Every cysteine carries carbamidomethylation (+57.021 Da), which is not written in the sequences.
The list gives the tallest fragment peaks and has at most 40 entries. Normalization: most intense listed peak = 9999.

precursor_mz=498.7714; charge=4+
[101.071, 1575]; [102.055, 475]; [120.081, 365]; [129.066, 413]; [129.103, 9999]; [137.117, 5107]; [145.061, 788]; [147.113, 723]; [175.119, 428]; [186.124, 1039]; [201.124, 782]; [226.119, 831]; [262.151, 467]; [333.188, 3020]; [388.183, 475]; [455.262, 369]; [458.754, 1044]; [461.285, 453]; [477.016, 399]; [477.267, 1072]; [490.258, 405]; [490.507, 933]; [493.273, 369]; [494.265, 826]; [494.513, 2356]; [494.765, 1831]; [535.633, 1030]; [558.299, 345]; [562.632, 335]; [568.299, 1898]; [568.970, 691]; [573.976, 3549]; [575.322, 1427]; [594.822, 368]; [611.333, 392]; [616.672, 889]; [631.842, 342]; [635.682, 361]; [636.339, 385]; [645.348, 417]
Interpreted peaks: 175.12 y1, 262.15 y2, 333.19 y3, 461.29 y4, 575.32 y5, 535.63 y14+++, 573.98 y15+++, 616.67 y16+++, 635.68 y17+++, 477.02 y17++++, 145.06 b2, 388.18 b4, 594.82 b11++, 645.35 b12++, 558.30 y5-NH3, 636.34 b12-H2O++, 494.27 precursor-H2O++++, 494.51 precursor-NH3++++, 101.07 Imm-Q, 494.77 precursor-NH3++++ isotope
Likeliest peptide: SGKDLTKRSSQTQNKASR
Reliability: near certain, 99%
Modifications: none
Elemental formula: C79H142N30O30
Calculated monoisotopic mass: 1991.0508 Da
Precursor error: +2.8 ppm
Explained intensity: 44%
Protein: Protein SET (SET, Q01105)
Organism: Homo sapiens
Measured neutral mass: 1991.056 Da
Order taken from the database: L5-Q11

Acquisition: The sample material stems from Homo sapiens. SILAC-labelled cell lysates mixed, limited proteolysis with proteinase K followed by trypsin (double digestion) or trypsin only (single digestion); bottom-up LC-MS/MS on a Q Exactive, three technical injections per biological replicate. Sample details: material: cell lysate; method: SILAC, Q Exactive; silac pair: MCF-10A vs MCF-7. Digestion protease: trypsin. Fragmentation method: HCD.